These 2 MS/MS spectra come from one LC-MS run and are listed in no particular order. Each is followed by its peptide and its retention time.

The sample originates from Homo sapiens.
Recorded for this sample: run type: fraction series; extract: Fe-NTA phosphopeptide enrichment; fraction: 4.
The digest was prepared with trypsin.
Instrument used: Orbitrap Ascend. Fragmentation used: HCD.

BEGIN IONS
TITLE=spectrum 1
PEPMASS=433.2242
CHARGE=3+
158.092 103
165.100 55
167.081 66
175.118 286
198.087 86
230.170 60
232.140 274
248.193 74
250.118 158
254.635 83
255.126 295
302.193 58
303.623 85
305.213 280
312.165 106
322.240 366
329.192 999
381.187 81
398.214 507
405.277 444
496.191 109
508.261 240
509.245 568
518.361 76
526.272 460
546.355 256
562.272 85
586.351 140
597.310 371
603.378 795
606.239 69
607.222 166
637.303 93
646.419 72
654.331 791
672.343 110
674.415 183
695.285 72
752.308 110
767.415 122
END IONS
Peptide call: (tmtpro)-QLGAQS(ph)PGR
Match confidence: very strong
Other possibilities: none
Annotated peaks: 158.092: y1-NH3; 165.100: y3 2+; 175.118: y1; 232.140: y2; 303.623: y5-H2O 2+; 305.213: intact tag; 312.165: y3-NH3; 329.192: y3; 398.214: y4-H3PO4; 405.277: a1; 496.191: y4; 518.361: a2; 526.272: y5-H3PO4; 546.355: b2; 586.351: b3-NH3; 597.310: y6-H3PO4; 603.378: b3; 606.239: y5-H2O; 607.222: y5-NH3; 646.419: a4; 654.331: y7-H3PO4; 674.415: b4; 695.285: y6; 752.308: y7; 767.415: y8-H3PO4
Eluted at 31.1 min

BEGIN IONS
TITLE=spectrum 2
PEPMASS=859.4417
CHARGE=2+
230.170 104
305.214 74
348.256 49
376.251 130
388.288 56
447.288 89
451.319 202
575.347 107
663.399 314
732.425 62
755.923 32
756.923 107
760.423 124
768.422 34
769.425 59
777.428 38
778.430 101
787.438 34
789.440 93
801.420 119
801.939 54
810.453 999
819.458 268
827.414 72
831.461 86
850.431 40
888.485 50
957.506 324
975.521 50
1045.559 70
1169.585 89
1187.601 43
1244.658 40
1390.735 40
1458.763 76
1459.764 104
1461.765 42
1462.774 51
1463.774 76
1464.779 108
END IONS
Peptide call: (tmtpro)-AAQGQAGS(ph)PDK(tmtpro)
Match confidence: very strong
Other possibilities: none
Annotated peaks: 305.214: intact tag; 348.256: a1; 376.251: b1; 447.288: b2; 451.319: y1; 575.347: b3; 663.399: y3; 732.425: y4-H3PO4; 760.423: b5; 789.440: y5-H3PO4; 810.453: parent-H3PO4 2+; 831.461: b6; 850.431: parent-H2O 2+; 888.485: b7; 957.506: b8-H3PO4; 1045.559: y8-H3PO4; 1169.585: b10-H3PO4; 1244.658: y10-H3PO4
Eluted at 31.3 min